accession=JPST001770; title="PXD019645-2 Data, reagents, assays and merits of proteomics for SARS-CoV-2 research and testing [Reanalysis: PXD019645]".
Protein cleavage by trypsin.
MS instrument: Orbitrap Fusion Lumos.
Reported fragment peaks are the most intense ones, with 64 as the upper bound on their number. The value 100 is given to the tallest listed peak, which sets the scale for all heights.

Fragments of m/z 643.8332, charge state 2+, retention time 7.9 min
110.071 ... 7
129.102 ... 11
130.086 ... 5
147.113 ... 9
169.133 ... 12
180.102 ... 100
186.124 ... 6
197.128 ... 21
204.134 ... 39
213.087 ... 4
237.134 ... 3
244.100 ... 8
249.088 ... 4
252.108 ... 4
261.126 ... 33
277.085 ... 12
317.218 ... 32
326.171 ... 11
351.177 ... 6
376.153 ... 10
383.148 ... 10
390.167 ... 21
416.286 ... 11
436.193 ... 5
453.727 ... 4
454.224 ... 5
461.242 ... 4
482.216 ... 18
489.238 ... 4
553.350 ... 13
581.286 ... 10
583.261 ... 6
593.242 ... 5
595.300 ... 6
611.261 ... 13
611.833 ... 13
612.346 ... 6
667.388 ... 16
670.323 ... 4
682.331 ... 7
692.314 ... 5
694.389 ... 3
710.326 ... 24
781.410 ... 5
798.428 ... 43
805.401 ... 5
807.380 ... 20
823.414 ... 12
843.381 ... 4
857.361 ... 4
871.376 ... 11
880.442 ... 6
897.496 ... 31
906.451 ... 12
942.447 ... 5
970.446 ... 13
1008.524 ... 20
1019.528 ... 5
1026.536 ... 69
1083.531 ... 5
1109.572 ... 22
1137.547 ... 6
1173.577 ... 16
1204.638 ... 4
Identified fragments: y1 +K (147.113) | y2 +G (204.134) | y3 +L (317.218) | y4 +V (416.286) | y5 +H (553.350) | y6 +N (667.388) | y7 +M (798.428) | y8 +V (897.496) | y9 +E (1026.536) | y10 +M[+15.9949] (1173.577) | b2 +LM[+15.9949] (261.126) | b3 +E (390.167) | b4 +V (489.238) | b7 +MNH (871.376) | b7^2+ (436.193) | b8 +V (970.446) | b9 +L (1083.531) | y1-H2O (129.102) | y1-NH3 (130.086) | y2-H2O (186.124) | y9-H2O (1008.524) | y10-CH4SO (1109.572) | b2-CH4SO (197.128) | b3-CH4SO (326.171) | b6-CH4SO (670.323) | b7-CH4SO (807.380) | b8-CH4SO (906.451) | b9-CH4SO (1019.528) | a4 (461.242) | a7 (843.381) | a8 (942.447) | prec-CH4SO^2+ (611.833) | internal-HV (237.134) | internal-M[+15.9949]E-CO (249.088) | internal-NH (252.108) | internal-M[+15.9949]E (277.085) | internal-NHV (351.177) | internal-M[+15.9949]EV (376.153) | internal-MNH (383.148) | internal-VMNH (482.216) | imm. H (110.071)
Top hit: LM[+15.9949]EVMNHVLGK
How sure: 0.99
Modified residues: oxidation on M2
Precursor mass error: -0.3 ppm
Intensity explained: 70%
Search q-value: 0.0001
Residues the ladder does not order: none